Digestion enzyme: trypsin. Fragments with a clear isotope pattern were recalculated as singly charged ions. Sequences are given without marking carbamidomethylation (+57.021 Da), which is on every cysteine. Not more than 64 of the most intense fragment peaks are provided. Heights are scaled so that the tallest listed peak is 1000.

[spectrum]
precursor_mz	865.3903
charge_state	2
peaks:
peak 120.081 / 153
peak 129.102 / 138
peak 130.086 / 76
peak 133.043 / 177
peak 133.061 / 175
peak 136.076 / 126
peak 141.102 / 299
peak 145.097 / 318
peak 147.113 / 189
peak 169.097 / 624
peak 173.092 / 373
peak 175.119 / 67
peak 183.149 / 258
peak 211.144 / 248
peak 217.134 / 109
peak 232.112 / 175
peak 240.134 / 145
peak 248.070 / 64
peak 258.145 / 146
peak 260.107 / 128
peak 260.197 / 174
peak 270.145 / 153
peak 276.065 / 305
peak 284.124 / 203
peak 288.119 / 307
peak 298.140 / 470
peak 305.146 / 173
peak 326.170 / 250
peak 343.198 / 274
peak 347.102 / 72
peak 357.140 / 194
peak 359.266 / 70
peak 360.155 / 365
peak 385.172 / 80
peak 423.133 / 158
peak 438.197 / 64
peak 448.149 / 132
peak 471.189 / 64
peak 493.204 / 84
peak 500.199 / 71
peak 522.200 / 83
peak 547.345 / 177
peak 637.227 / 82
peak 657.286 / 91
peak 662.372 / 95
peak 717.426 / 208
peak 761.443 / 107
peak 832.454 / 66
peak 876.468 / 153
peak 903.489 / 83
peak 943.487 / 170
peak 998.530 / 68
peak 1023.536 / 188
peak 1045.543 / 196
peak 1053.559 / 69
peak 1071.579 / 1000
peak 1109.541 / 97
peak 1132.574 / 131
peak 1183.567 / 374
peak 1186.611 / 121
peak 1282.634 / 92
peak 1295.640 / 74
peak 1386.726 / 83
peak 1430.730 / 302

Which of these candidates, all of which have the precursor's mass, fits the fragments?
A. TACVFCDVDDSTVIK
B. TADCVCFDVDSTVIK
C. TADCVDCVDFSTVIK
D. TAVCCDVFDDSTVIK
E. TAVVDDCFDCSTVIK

Choice B, TADCVCFDVDSTVIK. b and y ions matched to peaks: 7 for A, 13 for B, 9 for C, 7 for D and 5 for E.

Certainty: almost certain, 99%
Ions assigned: y1 = 147.113 | y2 = 260.197 | y3 = 359.266 | y5 = 547.345 | y6 = 662.372 | y7 = 761.443 | y8 = 876.468 | y9 = 1023.536 | y10 = 1183.567 | y11 = 1282.634 | b2 = 173.092 | b3 = 288.119 | b4 = 448.149 | y1-H2O = 129.102 | y1-NH3 = 130.086 | a2 = 145.097 | internal ADC = 347.102 | internal CFD = 423.133 | internal VCFD = 522.200 | Imm-F = 120.081 | Imm-C(cam) = 133.043